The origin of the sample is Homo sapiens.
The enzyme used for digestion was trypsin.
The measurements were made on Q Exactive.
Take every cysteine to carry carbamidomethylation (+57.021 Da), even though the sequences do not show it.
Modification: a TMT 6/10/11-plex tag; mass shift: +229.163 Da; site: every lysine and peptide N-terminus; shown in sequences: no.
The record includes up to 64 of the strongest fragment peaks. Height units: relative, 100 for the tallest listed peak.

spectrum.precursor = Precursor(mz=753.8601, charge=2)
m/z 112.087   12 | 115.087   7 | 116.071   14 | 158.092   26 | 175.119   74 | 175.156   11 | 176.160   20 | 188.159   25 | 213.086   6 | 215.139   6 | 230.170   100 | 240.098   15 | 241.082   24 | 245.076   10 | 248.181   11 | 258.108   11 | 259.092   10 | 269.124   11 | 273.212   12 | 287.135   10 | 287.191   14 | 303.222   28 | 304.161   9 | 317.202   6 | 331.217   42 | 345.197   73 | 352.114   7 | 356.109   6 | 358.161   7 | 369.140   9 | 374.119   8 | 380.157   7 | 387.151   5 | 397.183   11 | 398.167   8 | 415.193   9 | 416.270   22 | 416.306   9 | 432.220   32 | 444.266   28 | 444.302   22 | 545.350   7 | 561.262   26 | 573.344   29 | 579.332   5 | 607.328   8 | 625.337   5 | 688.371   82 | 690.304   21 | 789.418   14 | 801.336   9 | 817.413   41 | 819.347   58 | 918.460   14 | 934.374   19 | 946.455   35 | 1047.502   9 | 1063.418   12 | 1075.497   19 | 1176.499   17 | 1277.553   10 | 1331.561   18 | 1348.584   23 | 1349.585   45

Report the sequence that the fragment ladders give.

The precursor ion at m/z 753.8601 carries charge 2+, so its neutral mass is 1505.706 Da.

y-ion ladder, read starting at the C-terminus, from H2O plus a proton (19.018):
y1 175.119: +156.101 = R
y2 304.161: +129.042 = E
y3 432.220: +128.059 = Q
y4 561.262: +129.042 = E
y5 690.304: +129.042 = E
y6 819.347: +129.043 = E
y7 934.374: +115.027 = D
y8 1063.418: +129.044 = E
y9 1176.499: +113.081 = L/I
What is left from the last y ion to MH+: 330.21 = T with the terminal +229.16

Take a proton (1.007) as the start and read the b series from the N-terminus:
b1 331.217: +330.210 = T with the terminal +229.16
b2 444.302: +113.085 = L/I
b3 573.344: +129.042 = E
b4 688.371: +115.027 = D
b5 817.413: +129.042 = E
b6 946.455: +129.042 = E
b7 1075.497: +129.042 = E
Last b ion to MH+ minus water: 413.21 = a gap (residues unknown)

The peptide that matches is TLEDEEEQER, with a calculated mass of 1505.705 Da. Caveat: nothing in these steps tells L from I.

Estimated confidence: 0.99
Ions assigned:
y1+	175.119
y2+	304.161
y3+	432.220
y4+	561.262
y5+	690.304
y6+	819.347
y7+	934.374
y8+	1063.418
y9+	1176.499
b1+	331.217
b2+	444.302
b3+	573.344
b4+	688.371
b5+	817.413
b6+	946.455
b7+	1075.497
y1-NH3+	158.092
y2-NH3+	287.135
y3-NH3+	415.193
y6-H2O+	801.336
a1+	303.222
a2+	416.306
a3+	545.350
a5+	789.418
a6+	918.460
a7+	1047.502
int. EQ-H2O	240.098
int. EE-H2O	241.082
int. ED	245.076
int. EQ	258.108
int. EE	259.092
int. EDE-H2O	356.109
int. LED	358.161
int. EEQ-H2O	369.140
int. EDE	374.119
int. EEQ	387.151
immonium R-NH3	112.087
tag ion	230.170